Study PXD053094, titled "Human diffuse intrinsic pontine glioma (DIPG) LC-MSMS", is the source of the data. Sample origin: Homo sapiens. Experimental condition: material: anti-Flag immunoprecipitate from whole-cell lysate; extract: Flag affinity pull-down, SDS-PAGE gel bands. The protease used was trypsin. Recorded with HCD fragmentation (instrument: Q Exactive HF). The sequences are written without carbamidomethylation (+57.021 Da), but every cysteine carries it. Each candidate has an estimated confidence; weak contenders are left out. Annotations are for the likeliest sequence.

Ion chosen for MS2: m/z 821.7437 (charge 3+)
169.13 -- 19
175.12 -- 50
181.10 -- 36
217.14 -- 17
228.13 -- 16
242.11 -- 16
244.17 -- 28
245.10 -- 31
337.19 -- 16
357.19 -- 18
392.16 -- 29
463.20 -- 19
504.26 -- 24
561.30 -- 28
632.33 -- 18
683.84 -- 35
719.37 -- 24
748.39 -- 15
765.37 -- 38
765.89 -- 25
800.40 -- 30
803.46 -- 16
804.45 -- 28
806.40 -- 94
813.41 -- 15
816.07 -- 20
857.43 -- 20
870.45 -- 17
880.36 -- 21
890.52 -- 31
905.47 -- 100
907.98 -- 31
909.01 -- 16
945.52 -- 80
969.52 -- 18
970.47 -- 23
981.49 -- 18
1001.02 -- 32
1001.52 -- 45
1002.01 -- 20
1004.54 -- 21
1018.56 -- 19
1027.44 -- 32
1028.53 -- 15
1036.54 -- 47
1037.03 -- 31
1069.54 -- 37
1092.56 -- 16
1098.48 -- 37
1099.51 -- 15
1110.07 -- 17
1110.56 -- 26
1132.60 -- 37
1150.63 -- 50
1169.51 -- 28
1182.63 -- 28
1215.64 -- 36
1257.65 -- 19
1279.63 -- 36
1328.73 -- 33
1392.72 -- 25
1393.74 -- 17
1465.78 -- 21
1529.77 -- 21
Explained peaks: 905.47: y9; 806.40: y8; 175.12: y1; 1036.54: y19++; 1001.52: y10-NH3; 1132.60: y11; 1279.63: y12; 181.10: b2-CH4SO; 1215.64: y12-CH4SO; 1001.02: y18++; 245.10: b2; 907.98: y17++; 392.16: b3; 561.30: y5; 1392.72: y13; 719.37: y7; 1004.54: y19-CH4SO++; 1465.78: y14-CH4SO; 1529.77: y14; 816.07: prec-NH3+++; 463.20: b4; 1018.56: y10; 632.33: y6; 870.45: b8-CH4SO; 1110.07: y20++; 228.13: internal NI; 813.41: y15-NH3++
First choice: M[Oxidation]PFAWTAIHLM[Oxidation]NIVSSAGSLER
Reliability: very strong, 99%
Mods: oxidation on M1 and oxidation on M11
Molecular formula: C109H171N29O32S2
Calculated monoisotopic mass: 2462.2086 Da
Precursor error: +0.3 ppm
Cleavages seen: 15 of 21
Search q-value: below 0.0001
Source protein: Dedicator of cytokinesis protein 7 (DOCK7, Q96N67)
Taxon: Homo sapiens
Precursor neutral mass: 2462.209 Da
Stretches of unproven order: M1-P2, T6-I8, G18-E21